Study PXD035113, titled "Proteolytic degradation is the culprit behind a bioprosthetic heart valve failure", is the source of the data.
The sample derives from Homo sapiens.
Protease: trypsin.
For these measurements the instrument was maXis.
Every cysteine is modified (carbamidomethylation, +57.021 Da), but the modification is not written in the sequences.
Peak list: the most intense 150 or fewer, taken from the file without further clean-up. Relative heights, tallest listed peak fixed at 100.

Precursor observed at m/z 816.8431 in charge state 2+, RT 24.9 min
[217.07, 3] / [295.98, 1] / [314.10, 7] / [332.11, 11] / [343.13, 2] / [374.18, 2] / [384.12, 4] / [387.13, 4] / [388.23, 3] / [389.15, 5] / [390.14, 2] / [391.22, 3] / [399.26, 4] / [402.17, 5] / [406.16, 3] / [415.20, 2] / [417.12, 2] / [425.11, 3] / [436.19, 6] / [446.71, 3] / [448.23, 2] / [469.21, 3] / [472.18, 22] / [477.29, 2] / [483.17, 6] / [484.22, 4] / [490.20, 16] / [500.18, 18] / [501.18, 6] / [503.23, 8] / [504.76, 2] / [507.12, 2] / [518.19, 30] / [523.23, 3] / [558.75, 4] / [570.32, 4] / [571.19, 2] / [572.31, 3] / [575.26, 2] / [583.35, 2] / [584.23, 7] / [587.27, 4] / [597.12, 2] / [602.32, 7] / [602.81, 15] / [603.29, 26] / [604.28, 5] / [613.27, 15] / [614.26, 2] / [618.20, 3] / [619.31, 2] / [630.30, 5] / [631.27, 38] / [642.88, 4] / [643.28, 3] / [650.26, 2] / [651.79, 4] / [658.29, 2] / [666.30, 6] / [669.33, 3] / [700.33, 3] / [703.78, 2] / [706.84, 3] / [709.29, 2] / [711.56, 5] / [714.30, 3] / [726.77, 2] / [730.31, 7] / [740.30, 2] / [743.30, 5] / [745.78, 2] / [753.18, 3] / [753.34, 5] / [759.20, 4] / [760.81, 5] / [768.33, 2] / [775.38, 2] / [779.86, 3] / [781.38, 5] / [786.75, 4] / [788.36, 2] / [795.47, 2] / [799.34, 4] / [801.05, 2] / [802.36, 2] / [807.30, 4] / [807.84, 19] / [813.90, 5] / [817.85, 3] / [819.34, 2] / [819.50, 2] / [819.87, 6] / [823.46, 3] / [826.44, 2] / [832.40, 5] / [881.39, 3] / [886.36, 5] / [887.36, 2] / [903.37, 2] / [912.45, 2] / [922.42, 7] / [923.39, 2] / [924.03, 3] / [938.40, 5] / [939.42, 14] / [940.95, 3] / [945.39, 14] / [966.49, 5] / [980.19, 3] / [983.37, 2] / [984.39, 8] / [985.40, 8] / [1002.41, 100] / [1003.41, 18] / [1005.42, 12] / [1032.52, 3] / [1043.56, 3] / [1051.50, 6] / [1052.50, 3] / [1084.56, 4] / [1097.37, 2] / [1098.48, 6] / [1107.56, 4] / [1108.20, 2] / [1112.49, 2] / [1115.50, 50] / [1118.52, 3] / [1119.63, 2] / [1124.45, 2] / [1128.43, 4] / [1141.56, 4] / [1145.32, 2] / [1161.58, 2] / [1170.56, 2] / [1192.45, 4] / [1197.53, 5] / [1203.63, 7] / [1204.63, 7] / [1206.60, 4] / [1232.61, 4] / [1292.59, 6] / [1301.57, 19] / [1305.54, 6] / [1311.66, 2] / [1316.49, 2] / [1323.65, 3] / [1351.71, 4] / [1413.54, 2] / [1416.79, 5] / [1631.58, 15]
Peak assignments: 314.10 b3-H2O | 332.11 b3 | 389.15 int SDW | 415.20 int DWL | 436.19 y3 | 490.20 a4 | 500.18 b4-H2O | 501.18 b4-H2O iso1 | 518.19 b4 | 613.27 b5-H2O | 631.27 b5 | 666.30 y5-CH4SO | 730.31 y5 | 753.34 y6-CH4SO | 799.34 b7-NH3 | 807.84 p-H2O^2+ | 881.39 y7-CH4SO | 886.36 b8-NH3 | 887.36 b8-NH3 iso1 | 945.39 y7 | 984.39 y8-H2O | 985.40 y8-NH3 | 1002.41 y8 | 1051.50 y9-CH4SO | 1052.50 y9-CH4SO iso1 | 1098.48 y9-NH3 | 1115.50 y9 | 1301.57 y10
Sequence: ESDWLGQSM(ox)FTCR 99%
Mods: oxidation on M9
Elemental formula: C68H101N19O24S2
Theoretical neutral mass: 1631.6708 Da
Error: +0.5 ppm
Bond coverage: 6 of 12
Species: Homo sapiens
Observed mass: 1631.672 Da